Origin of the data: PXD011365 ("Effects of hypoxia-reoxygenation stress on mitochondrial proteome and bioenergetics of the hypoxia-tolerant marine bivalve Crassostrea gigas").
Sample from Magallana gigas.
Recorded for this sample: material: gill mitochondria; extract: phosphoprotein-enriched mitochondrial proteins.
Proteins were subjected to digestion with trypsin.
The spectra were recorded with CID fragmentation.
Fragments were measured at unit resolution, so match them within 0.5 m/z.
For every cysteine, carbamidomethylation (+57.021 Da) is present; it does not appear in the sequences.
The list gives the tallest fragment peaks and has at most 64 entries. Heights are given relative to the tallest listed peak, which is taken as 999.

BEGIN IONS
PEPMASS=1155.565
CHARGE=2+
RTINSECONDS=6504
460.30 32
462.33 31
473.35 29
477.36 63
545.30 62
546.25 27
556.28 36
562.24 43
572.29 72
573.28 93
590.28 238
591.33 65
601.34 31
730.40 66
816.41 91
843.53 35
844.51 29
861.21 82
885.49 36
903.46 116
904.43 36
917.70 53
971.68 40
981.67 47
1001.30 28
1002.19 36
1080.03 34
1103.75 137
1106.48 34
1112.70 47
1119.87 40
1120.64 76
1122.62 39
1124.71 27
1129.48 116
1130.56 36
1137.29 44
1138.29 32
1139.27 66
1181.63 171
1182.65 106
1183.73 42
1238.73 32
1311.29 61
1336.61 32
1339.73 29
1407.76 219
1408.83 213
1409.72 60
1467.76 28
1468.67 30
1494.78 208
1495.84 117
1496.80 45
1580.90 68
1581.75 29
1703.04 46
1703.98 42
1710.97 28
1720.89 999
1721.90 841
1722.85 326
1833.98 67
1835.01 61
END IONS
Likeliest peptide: YGQQLPESPEPLQIEQYYK
Confidence: 99%
Runners-up: -
Formula: C106H156N24O34 | Matched intensity: 73% | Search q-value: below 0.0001 | Observed mass: 2309.115 Da | Order not fixed by the main ion series: Y1-Q3, P6-E7, P9-E10, P11-L12, Y17-K19
Annotation: 1720.89 is y14, 1721.90 is y14 iso1, 590.28 is b5, 1407.76 is y11, 1408.83 is y11 iso1, 1494.78 is y12, 1181.63 is y9, 1495.84 is y12 iso1, 1129.48 is b10, 903.46 is b8, 1182.65 is y9 iso1, 573.28 is b5-NH3, 816.41 is b7, 861.21 is y14^2, 572.29 is b5-H2O, 1580.90 is b14, 1833.98 is y15, 730.40 is y5, 477.36 is b4, 1835.01 is y15 iso1, 917.70 is y15^2, 981.67 is y16^2, 1130.56 is b10 iso1, 885.49 is b8-H2O, 904.43 is b8 iso1, 843.53 is y6, 460.30 is b4-NH3, 601.34 is y4, 1468.67 is b13 iso1, 473.35 is y3, 1339.73 is b12, 1581.75 is b14 iso1, 1467.76 is b13